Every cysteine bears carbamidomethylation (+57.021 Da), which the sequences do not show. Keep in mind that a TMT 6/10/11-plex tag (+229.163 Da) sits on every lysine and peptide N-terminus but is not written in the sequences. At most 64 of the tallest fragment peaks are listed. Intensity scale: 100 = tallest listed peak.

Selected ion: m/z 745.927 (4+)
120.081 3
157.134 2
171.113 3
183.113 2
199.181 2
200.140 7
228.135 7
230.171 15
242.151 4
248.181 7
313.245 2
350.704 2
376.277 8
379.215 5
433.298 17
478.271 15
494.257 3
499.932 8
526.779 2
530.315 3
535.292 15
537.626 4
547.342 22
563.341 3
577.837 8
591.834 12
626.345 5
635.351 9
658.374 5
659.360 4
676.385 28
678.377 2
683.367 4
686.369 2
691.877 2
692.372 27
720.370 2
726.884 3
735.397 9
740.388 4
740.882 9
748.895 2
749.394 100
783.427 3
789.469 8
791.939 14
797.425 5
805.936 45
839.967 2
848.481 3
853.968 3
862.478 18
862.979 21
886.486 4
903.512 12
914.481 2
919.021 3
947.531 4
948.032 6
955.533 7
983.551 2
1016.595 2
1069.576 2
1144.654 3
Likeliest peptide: FRGHLDNISNNLLIGAINIENGK
Est. probability: 0.99
Also possible: nothing close
Mods: only the fixed ones
Chemical formula: C126[13C]8H220N36[15N]2O38
Intensity explained: 85%
Bonds covered: 17 of 22
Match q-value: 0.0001
What each peak is: 376.277 y1 | 433.298 y2 | 547.342 y3 | 676.385 y4 | 789.469 y5 | 903.512 y6 | 1016.595 y7 | 1144.654 y9 | 955.533 b6 | 478.271 b6^2 | 1069.576 b7 | 535.292 b7^2 | 591.834 b8^2 | 635.351 b9^2 | 692.372 b10^2 | 749.394 b11^2 | 499.932 b11^3 | 805.936 b12^2 | 537.626 b12^3 | 862.478 b13^2 | 919.021 b14^2 | 947.531 b15^2 | 530.315 y3-NH3 | 658.374 y4-H2O | 659.360 y4-NH3 | 886.486 y6-NH3 | 526.779 b7-NH3^2 | 626.345 b9-H2O^2 | 683.367 b10-H2O^2 | 740.388 b11-H2O^2 | 740.882 b11-NH3^2 | 797.425 b12-NH3^2 | 853.968 b13-NH3^2 | 171.113 int IG | 200.140 int NI-CO | 228.135 int NI | 242.151 int IGA | 120.081 Imm-F | 230.171 cleaved tag | 862.979 b13^2 M+1 | 948.032 b15^2 M+1

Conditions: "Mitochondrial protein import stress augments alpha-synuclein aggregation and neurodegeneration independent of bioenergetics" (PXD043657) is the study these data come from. The sample analysed here came from Mus musculus. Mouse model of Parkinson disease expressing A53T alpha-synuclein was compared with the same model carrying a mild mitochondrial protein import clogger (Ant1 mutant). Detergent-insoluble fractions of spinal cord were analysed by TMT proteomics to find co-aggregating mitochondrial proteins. Conditions of this sample: material: spinal cord, Triton X-100 insoluble fraction; extract: 0.5% Triton X-100 insoluble fraction. Enzymatic digestion was performed using trypsin. Spectrometer: Orbitrap Fusion Lumos.